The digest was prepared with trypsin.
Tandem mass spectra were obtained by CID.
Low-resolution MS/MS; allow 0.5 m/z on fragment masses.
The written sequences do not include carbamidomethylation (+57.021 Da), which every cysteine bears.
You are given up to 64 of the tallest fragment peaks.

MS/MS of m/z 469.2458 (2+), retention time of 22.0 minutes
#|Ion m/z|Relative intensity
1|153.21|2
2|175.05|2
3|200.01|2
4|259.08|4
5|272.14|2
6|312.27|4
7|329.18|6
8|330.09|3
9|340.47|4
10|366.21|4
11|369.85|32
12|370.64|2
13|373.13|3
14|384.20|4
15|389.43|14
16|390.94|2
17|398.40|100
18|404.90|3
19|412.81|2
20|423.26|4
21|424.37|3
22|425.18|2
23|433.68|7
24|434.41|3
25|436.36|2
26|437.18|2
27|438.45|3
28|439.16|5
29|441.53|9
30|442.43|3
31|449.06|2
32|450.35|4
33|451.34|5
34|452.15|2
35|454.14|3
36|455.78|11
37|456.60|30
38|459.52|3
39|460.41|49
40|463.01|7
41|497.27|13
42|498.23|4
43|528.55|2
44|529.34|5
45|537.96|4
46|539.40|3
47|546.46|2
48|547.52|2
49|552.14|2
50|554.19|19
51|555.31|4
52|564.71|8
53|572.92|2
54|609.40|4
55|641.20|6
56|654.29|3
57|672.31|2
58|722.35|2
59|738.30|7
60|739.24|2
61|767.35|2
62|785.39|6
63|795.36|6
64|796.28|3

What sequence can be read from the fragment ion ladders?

The neutral mass is 936.477 Da for the 2+ precursor at m/z 469.2458.

y series, reading in from the C-terminus, initial value water plus a proton (19.018):
y1 175.05: +156.03 = R
y2 272.14: +97.09 = P
y3 329.18: +57.04 = G
y5 497.27: +168.09 = a gap that could be A + P
y6 554.19: +56.92 = G
y7 641.20: +87.01 = S
y8 738.30: +97.10 = P
y9 795.36: +57.06 = G
Remaining mass between the last y ion and MH+: 142.12 = a mass that would fit A + A

b series, read from the N-terminus, beginning at a proton (1.007):
b? 200.01: +199.00 = a gap that could be A + K/Q
b? 384.20: +184.19 = a gap that could be A + L/I, or P + S

The steps fix <142.12>GPSG<168.09>GPR, where a mass stands for residues that they leave open.

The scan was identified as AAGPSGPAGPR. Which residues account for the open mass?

142.12 Da is AA, whose residues add up to 142.074.
168.09 Da is PA, whose residues add up to 168.090.
Total: 936.478 Da calculated, 936.477 Da from the precursor.

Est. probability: 0.99
Explained peaks: 175.05 -> y1, 200.01 -> b3, 272.14 -> y2, 329.18 -> y3, 366.21 -> b5-H2O, 369.85 -> y8^2+, 384.20 -> b5, 389.43 -> y9-H2O^2+, 398.40 -> y9^2+, 460.41 -> p-H2O^2+, 497.27 -> y5, 498.23 -> y5 iso1, 554.19 -> y6, 555.31 -> y6 iso1, 641.20 -> y7, 738.30 -> y8, 739.24 -> y8 iso1, 795.36 -> y9, 796.28 -> y9 iso1